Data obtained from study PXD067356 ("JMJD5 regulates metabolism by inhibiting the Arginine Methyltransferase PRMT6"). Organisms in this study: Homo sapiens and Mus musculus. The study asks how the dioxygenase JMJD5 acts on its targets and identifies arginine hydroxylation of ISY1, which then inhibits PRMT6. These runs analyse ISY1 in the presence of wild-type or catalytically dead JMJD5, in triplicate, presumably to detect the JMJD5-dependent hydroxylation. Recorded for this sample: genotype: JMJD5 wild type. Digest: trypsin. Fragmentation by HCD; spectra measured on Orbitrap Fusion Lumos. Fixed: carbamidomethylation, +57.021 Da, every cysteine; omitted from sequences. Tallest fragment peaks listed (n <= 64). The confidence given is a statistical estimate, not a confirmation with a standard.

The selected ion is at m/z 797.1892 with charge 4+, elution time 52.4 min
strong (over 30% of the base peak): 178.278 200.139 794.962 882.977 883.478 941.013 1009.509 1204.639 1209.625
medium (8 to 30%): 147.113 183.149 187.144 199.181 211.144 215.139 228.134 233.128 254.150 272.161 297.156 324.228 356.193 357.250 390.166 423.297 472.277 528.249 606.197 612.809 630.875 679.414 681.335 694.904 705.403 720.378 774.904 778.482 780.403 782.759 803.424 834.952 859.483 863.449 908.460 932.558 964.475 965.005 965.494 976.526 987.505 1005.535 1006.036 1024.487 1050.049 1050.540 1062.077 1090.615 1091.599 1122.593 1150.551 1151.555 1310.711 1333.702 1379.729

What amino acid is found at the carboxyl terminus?
Lysine, i.e. K.

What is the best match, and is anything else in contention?
1. NIQPIIVPGMLEYESLQGISGLKPTGFRK	0.85
2. NLQPIIVPGMLEYESLQGISGLKPTGFRK	0.10

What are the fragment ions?
1204.639 -> y22²⁺; 200.139 -> a2; 941.013 -> y17²⁺; 794.962 -> y15²⁺; 1006.036 -> y18²⁺ iso1; 356.193 -> b3; 859.483 -> y16²⁺; 705.403 -> y6; 324.228 -> int PII; 1005.535 -> y18²⁺; 679.414 -> b6; 228.134 -> b2; 803.424 -> y22³⁺; 630.875 -> y12²⁺; 254.150 -> int VPG; 694.904 -> y13²⁺; 147.113 -> y1; 778.482 -> b7; 1062.077 -> y19²⁺; 423.297 -> int PIIV; 528.249 -> int PGMLE; 1310.711 -> y24²⁺; 932.558 -> b9
Likely also present: ITGLSLTQVSNWFK, charge 2, m/z 797.43; its peaks: 215.139 -> b2; 272.161 -> b3; 472.277 -> b5; 681.335 -> y5; 780.403 -> y6; 908.460 -> y7; 1009.509 -> y8; 1122.593 -> y9; 1209.625 -> y10; 1379.729 -> y12